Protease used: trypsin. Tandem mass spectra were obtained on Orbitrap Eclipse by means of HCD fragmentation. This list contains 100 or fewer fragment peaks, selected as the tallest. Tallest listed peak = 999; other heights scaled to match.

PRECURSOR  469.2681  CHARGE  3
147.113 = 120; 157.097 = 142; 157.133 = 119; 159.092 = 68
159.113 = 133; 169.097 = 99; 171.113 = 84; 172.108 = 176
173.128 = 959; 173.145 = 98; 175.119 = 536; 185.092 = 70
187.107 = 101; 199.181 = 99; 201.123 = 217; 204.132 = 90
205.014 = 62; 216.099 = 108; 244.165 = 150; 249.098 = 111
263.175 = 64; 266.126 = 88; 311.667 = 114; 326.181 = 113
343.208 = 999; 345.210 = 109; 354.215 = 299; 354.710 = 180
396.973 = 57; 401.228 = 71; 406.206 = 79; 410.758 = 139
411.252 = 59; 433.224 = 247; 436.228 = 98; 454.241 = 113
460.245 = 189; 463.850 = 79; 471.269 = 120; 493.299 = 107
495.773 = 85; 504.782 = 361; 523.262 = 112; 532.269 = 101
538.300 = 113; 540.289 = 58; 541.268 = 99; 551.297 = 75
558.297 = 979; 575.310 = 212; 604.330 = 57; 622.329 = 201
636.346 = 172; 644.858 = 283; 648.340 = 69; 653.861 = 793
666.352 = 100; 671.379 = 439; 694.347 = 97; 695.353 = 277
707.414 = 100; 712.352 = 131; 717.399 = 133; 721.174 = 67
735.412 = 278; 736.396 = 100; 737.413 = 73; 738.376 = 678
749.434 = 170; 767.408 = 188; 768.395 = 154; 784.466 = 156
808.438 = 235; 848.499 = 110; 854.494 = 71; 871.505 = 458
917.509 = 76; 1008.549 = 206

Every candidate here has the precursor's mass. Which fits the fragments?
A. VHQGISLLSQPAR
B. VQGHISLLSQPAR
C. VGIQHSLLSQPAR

VGIQHSLLSQPAR, choice C.

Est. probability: 99%
Labelled peaks: 343.208 -> y3, 558.297 -> y5, 173.128 -> internal-SL-CO, 653.861 -> y12^2, 175.119 -> y1, 871.505 -> y8, 671.379 -> y6, 504.782 -> y9^2, 644.858 -> y12-H2O^2, 735.412 -> b7, 201.123 -> internal-SL, 1008.549 -> y9, 622.329 -> b6, 172.108 -> y3^2, 784.466 -> y7, 157.097 -> b2, 717.399 -> b7-H2O, 471.269 -> y4, 311.667 -> b6^2, 326.181 -> y3-NH3, 454.241 -> y4-NH3, 848.499 -> b8, 216.099 -> internal-SQ, 707.414 -> a7, 541.268 -> y5-NH3, 169.097 -> internal-PA, 436.228 -> internal-GIQH, 266.126 -> internal-QH, 495.773 -> y9-H2O^2, 171.113 -> internal-GI, 917.509 -> b9-H2O, 540.289 -> y5-H2O